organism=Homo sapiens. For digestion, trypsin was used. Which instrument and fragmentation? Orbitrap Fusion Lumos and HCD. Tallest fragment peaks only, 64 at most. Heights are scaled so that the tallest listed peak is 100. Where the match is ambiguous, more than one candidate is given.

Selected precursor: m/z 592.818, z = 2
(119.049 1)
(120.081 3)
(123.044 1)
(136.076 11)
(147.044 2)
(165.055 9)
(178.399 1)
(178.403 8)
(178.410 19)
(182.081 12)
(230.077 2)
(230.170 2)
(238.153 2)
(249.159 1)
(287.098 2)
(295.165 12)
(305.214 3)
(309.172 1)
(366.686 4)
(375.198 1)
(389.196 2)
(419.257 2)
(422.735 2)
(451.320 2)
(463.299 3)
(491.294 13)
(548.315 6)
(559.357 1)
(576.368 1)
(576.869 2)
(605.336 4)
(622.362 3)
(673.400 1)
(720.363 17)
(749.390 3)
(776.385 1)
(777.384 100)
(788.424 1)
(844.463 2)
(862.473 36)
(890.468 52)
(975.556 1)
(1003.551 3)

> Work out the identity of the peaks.
777.384,b5
890.468,b6
862.473,a6
720.363,b4
491.294,b1
295.165,y2
182.081,y1
136.076,imm. Y
548.315,b2
605.336,b3
463.299,a1
749.390,a5
1003.551,b7
305.214,whole tag
230.077,internal GGD
287.098,internal GGDG
975.556,a7

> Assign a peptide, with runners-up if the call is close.
1. [TMTpro]-WGGDGLLY (99%)

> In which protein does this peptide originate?
Notchless protein homolog 1 (NLE1, Q9NVX2), residues 254 to 261.

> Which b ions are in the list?
b1, b2, b3, b4, b5, b6 and b7.